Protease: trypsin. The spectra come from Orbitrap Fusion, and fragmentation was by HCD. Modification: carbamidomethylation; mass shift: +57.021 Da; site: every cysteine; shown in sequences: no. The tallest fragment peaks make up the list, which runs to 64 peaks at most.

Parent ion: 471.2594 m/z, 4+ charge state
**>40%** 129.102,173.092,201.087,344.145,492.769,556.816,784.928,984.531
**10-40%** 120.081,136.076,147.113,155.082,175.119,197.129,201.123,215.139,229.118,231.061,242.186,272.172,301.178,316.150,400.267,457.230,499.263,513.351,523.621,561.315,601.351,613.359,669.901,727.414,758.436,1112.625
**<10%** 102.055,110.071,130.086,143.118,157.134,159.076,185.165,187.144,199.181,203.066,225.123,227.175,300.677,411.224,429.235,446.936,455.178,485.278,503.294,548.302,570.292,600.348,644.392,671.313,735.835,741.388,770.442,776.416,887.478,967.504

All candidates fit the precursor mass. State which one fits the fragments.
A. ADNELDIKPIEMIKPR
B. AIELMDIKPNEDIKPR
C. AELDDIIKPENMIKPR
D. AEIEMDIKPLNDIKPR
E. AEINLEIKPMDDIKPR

Choose C, AELDDIIKPENMIKPR.

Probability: 0.99
Peaks accounted for: 102.06 immonium E; 173.09 a(2); 175.12 y(1); 199.18 internal-II-CO; 201.09 b(2); 201.12 internal-LD-CO; 203.07 internal-DD-CO; 227.18 internal-II; 229.12 internal-LD; 231.06 internal-DD; 242.19 internal-IK; 272.17 y(2); 344.15 internal-LDD; 400.27 y(3); 446.94 y(11)^3; 457.23 internal-LDDI; 485.28 y(12)^3; 492.77 y(8)^2; 513.35 y(4); 523.62 y(13)^3; 548.30 y(9)-NH3^2; 556.82 y(9)^2; 561.32 y(14)^3; 613.36 y(10)^2; 644.39 y(5); 669.90 y(11)^2; 727.41 y(12)^2; 758.44 y(6); 776.42 y(13)-NH3^2; 784.93 y(13)^2; 887.48 y(7); 967.50 y(8)-NH3; 984.53 y(8); 1112.63 y(9)